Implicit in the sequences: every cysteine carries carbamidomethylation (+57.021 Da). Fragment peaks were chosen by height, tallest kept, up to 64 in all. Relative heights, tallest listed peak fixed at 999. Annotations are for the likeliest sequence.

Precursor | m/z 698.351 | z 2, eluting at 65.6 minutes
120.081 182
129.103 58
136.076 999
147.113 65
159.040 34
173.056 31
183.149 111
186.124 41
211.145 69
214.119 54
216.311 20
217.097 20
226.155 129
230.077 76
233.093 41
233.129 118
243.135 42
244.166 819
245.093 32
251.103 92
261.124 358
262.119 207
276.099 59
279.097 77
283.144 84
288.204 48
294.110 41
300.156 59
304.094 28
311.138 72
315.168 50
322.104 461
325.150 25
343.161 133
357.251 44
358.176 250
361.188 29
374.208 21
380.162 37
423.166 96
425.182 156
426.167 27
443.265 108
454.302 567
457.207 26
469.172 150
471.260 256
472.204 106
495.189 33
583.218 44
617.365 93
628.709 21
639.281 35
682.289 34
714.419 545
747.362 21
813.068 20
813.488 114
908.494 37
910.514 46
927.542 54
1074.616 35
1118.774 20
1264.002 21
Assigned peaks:
| m/z | ion |
|---|---|
| 147.113 | y1 |
| 244.166 | y2 |
| 357.251 | y3 |
| 454.302 | y4 |
| 617.365 | y5 |
| 714.419 | y6 |
| 813.488 | y7 |
| 159.040 | b1 |
| 322.104 | b2 |
| 469.172 | b3 |
| 583.218 | b4 |
| 682.289 | b5 |
| 129.103 | y1-H2O |
| 226.155 | y2-H2O |
| 304.094 | b2-H2O |
| 294.110 | a2 |
| 183.149 | internal-PL-CO |
| 186.124 | internal-NV-CO |
| 211.145 | internal-PL |
| 214.119 | internal-NV |
| 233.129 | internal-PY-CO |
| 261.124 | internal-PY |
| 262.119 | internal-FN |
| 283.144 | internal-YF-CO |
| 311.138 | internal-YF |
| 358.176 | internal-PYP |
| 361.188 | internal-FNV |
| 374.208 | internal-YPL |
| 425.182 | internal-YFN |
| 471.260 | internal-PYPL |
| 120.081 | imm(F) |
| 136.076 | imm(Y) |
Putative peptide: [+43.0058]-DYFNVPYPLPK (near certain, 99%)
Formula: C68H94N14O18 | Matched intensity: 80% | Neutral mass: 1394.687 Da

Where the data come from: Species: Homo sapiens. Experimental condition: clinical group: histologically normal; time: adult; material: monocytes; extract: basic reversed-phase peptide fractionation; method: basic reversed-phase fractionation, LTQ Orbitrap Elite; fraction: 21. Proteolysis: trypsin. MS2 fragmentation method: HCD.